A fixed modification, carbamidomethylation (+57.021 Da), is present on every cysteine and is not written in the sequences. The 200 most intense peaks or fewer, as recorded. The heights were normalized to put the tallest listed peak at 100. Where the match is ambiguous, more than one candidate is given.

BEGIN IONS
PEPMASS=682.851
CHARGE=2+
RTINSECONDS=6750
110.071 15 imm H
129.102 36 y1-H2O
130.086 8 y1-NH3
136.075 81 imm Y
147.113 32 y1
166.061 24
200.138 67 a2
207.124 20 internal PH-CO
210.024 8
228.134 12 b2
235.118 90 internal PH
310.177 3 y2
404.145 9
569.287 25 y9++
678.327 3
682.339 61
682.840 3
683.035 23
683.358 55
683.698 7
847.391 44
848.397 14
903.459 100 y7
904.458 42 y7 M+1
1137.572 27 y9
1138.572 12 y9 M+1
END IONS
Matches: {"NLPHPIGYYYK": "probable"}
Modifications: none; Formula: C67H93N15O16; Explained intensity: 69%; Bond coverage: 4 of 10; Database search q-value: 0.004; Source protein: tRNA uridine(34) hydroxylase (trhO, Q88M17); Location: 297-307

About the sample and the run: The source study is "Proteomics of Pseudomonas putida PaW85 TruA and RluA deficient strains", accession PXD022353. Source species: Pseudomonas putida KT2440. Sample details: strain: PaW85 (KT2440 isogenic); material: whole cells; genotype: rluA deletion; medium: M9 glucose + casamino acids; time: mid-log phase. Proteolysis: trypsin. The spectra were recorded on LTQ Orbitrap XL.